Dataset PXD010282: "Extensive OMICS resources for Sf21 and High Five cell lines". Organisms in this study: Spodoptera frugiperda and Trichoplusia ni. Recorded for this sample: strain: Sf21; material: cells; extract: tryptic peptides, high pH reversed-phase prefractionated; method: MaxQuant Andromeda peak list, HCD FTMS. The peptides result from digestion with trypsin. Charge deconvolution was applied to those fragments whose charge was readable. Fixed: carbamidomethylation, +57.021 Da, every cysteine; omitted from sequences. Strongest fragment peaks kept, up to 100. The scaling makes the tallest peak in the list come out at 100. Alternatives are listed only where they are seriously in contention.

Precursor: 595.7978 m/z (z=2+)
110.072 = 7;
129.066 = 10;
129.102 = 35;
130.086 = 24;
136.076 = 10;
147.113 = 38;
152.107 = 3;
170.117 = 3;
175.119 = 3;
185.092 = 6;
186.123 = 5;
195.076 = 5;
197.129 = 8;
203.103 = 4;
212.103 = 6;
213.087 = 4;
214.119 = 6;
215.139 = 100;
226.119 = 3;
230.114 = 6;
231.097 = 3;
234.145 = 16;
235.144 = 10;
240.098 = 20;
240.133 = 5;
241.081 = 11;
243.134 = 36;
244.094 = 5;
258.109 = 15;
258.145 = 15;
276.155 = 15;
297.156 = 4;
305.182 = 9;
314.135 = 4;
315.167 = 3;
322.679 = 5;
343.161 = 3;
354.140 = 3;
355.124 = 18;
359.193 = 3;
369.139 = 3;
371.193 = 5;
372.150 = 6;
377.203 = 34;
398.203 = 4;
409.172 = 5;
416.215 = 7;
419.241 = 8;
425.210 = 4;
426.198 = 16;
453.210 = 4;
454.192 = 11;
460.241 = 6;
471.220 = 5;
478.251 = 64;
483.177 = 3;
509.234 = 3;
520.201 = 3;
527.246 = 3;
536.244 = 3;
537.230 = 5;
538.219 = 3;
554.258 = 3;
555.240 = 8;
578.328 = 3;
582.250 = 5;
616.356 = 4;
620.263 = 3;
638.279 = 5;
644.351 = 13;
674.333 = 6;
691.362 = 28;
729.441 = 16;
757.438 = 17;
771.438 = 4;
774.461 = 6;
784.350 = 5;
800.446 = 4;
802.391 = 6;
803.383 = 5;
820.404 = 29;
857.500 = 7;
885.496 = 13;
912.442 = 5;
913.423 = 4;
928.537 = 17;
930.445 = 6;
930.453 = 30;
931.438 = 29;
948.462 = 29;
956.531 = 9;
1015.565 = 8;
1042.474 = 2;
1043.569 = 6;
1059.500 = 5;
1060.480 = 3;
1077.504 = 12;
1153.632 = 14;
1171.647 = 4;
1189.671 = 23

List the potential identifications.
LEQENVTTEK (prob. 0.99)

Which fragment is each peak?
215.139 a2
478.251 y4
147.113 y1
243.134 b2
129.102 y1-H2O
377.203 y3
930.453 y8-H2O
820.404 y7
931.438 y8-NH3
948.462 y8
691.362 y6
130.086 y1-NH3
240.098 internal EQ-H2O
276.155 y2
258.109 internal EQ
258.145 y2-H2O
1077.504 y9
416.215 internal NVTT
460.241 y4-H2O
674.333 y6-NH3
185.092 internal TT-H2O
214.119 internal NV
372.150 internal QEN
802.391 y7-H2O
230.114 internal EQ-CO
244.094 internal EN
186.123 internal NV-CO
371.193 b3
471.220 internal QENV
803.383 y7-NH3
1059.500 y9-H2O
213.087 internal TE-H2O
297.156 internal NVT-H2O
203.103 internal TT
343.161 internal ENV
315.167 internal NVT
359.193 y3-H2O
354.140 internal QEN-H2O
231.097 internal TE
1060.480 y9-NH3

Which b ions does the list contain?
b2 and b3.